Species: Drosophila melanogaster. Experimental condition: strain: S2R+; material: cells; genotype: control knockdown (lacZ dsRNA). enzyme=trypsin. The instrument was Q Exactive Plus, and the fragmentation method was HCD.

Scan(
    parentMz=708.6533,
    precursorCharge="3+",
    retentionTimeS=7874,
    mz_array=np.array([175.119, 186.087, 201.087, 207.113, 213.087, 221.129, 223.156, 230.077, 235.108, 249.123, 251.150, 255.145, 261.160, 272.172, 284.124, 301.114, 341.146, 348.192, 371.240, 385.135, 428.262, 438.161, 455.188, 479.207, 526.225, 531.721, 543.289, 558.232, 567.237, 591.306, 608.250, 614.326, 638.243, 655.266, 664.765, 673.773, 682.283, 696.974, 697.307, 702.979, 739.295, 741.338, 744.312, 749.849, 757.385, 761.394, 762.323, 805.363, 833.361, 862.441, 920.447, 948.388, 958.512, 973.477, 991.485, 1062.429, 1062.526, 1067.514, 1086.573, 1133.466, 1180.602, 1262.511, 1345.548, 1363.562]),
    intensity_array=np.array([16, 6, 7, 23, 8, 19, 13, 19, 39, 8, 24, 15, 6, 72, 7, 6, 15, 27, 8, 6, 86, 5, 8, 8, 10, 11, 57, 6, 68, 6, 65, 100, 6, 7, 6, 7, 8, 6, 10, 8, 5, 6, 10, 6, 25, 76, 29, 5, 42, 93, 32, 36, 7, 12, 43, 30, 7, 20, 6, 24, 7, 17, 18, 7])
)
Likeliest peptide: HLC[Nethylmaleimide]EPGADNAETFADGVPR (0.99)
Molecular formula: C90H134N26O32S | Monoisotopic mass: 2122.9378 Da | Intensity explained: 81% | Bond coverage: 16 of 18 | Precursor neutral mass: 2122.938 Da
Peak assignments:
y6	614.326
y8	862.441
y4	428.262
y7	761.394
y2	272.172
b10(2+)	567.237
b4	608.250
y5	543.289
y9	991.485
b7	833.361
b8	948.388
b9	1062.429
b6	762.323
b10	1133.466
b2	251.150
TF-CO internal	221.129
DN internal	230.077
b12-H2O	1345.548
b11	1262.511
y1	175.119
PGAD internal	341.146
y2-NH3	255.145
a2	223.156
y9-H2O	973.477
b9(2+)	531.721
PGADNA internal	526.225
b6-H2O	744.312
PGADN internal	455.188
TF internal	249.123
b3	479.207
y3	371.240
precursor-NH3(3+)	702.979
b12(2+)	682.283
b12	1363.562
y10	1062.526
AE internal	201.087
b12-NH3(2+)	673.773
EPG internal	284.124
y15-H2O(2+)	749.849
b10-H2O(2+)	558.232
ADN internal	301.114
NA internal	186.087
a7	805.363